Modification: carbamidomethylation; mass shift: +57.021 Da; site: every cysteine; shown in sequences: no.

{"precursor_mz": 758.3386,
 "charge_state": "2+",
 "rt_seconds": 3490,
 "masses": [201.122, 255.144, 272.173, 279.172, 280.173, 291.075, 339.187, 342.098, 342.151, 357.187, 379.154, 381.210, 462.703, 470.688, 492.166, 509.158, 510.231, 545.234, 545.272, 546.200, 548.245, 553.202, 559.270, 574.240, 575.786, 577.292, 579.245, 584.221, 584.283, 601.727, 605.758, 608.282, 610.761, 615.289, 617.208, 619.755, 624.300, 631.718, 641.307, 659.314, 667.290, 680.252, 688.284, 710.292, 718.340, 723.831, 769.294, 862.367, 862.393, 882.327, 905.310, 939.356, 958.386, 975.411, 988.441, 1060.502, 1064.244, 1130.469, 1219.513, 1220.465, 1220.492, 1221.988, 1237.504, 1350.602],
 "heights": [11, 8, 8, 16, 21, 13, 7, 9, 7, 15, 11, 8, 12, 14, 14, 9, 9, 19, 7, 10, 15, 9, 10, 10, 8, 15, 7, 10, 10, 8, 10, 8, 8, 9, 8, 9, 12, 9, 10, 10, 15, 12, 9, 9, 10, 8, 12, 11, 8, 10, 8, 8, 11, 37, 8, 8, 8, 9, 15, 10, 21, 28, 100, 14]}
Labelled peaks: 279.172 [y2], 357.187 [b3], 659.314 [b6], 975.411 [b9], 1237.504 [b11], 1350.602 [b12], 339.187 [b3-H2O], 641.307 [b6-H2O], 958.386 [b9-NH3], 1219.513 [b11-H2O], 1220.492 [b11-NH3], 272.173 [a2]
Interpretation: WLGNSTSDNFDLF [50%] or another sequence or form [50%]
Measured neutral mass: 1514.663 Da

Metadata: Sample: Caulobacter vibrioides NA1000. Sample details: strain: NA1000; medium: PYE. Enzyme: trypsin. Instrument | timsTOF Pro.